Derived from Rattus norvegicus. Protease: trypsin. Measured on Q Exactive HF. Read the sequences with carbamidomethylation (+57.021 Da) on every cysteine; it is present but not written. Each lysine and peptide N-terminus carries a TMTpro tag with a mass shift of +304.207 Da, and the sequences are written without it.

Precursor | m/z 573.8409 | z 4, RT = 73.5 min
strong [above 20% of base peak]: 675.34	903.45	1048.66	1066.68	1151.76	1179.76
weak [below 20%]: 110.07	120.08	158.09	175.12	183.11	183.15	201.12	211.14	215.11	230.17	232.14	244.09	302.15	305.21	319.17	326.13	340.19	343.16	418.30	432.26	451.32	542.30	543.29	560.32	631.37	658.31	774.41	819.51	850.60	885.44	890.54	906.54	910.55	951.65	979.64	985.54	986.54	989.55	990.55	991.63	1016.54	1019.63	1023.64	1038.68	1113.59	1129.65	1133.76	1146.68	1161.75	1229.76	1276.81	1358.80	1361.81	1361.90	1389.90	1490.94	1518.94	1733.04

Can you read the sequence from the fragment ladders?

Given a precursor m/z of 573.8409 and a charge of 4+, the neutral mass equals 2291.334 Da.

y series (read from the C-terminus; start 19.018, water plus a proton):
y1 175.12: +156.10 = R
y2 232.14: +57.02 = G
y3 319.17: +87.03 = S
y4 432.26: +113.09 = L/I
y5 560.32: +128.06 = Q
y6 675.34: +115.02 = D
y7 774.41: +99.07 = V
y8 903.45: +129.04 = E
y9 1016.54: +113.09 = L/I
y10 1113.59: +97.05 = P
Going from the last y ion to the whole peptide (MH+): 1178.75 = a gap of unknown composition

b series, read from the N-terminus, beginning at a proton (1.007):
b1 418.30: +417.29 = L/I with the terminal +304.21
b2 850.60: +432.30 = K(+304.21)
b3 979.64: +129.04 = E
b4 1066.68: +87.04 = S
b5 1179.76: +113.08 = L/I
b6 1276.81: +97.05 = P
b7 1389.90: +113.09 = L/I
b8 1518.94: +129.04 = E
b10 1733.04: +214.10 = a gap consistent with D + V

It matches LKESLPIEVDQLSGR, which is 2291.335 Da by calculation. The ladders do not distinguish L from I.

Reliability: very strong, 99%
Labelled peaks:
158.09 → y(1)-NH3
175.12 → y(1)
183.11 → SL-H2O internal
183.15 → LP-CO internal
201.12 → SL internal
211.14 → LP internal
215.11 → y(2)-NH3
232.14 → y(2)
244.09 → DQ internal
302.15 → y(3)-NH3
305.21 → tag ion
319.17 → y(3)
340.19 → PIE internal
343.16 → VDQ internal
418.30 → b(1)
432.26 → y(4)
542.30 → y(5)-H2O
543.29 → y(5)-NH3
560.32 → y(5)
658.31 → y(6)-NH3
675.34 → y(6)
774.41 → y(7)
850.60 → b(2)
885.44 → y(8)-H2O
903.45 → y(8)
951.65 → a(3)
979.64 → b(3)
1016.54 → y(9)
1038.68 → a(4)
1048.66 → b(4)-H2O
1066.68 → b(4)
1113.59 → y(10)
1146.68 → precursor++
1151.76 → a(5)
1161.75 → b(5)-H2O
1179.76 → b(5)
1276.81 → b(6)
1361.90 → a(7)
1389.90 → b(7)
1490.94 → a(8)
1518.94 → b(8)
1733.04 → b(10)